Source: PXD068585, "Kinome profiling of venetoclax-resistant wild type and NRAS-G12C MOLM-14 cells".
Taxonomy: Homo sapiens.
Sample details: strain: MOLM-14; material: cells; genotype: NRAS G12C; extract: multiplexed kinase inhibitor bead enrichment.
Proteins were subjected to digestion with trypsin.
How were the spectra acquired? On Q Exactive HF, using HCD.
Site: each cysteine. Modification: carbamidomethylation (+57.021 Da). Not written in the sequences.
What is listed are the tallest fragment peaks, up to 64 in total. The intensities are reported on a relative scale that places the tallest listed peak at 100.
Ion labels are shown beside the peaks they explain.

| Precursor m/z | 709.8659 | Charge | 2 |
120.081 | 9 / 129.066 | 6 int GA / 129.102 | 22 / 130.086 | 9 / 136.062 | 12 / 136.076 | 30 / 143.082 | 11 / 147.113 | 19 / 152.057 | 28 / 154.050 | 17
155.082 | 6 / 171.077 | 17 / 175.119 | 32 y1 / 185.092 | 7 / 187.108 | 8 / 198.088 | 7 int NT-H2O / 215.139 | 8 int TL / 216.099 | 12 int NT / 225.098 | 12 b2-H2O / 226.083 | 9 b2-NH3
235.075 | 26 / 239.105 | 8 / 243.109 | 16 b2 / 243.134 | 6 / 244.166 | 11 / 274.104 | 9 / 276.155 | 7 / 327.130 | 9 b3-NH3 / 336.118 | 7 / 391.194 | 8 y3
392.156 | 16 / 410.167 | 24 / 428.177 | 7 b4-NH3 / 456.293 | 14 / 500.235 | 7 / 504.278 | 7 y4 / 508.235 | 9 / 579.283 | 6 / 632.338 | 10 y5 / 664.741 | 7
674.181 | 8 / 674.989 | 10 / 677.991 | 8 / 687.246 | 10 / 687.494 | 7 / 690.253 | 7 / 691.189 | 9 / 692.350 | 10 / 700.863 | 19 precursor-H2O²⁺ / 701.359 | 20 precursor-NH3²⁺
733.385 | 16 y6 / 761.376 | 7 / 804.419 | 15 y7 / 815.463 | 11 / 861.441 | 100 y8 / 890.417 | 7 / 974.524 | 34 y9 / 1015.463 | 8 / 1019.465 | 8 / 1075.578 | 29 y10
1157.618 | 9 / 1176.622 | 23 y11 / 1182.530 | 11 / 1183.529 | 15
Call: QNTTLGATQLSER [0.99]
Formula: C57H99N19O23
Theoretical neutral mass: 1417.7161 Da
Bonds covered: 10 of 12
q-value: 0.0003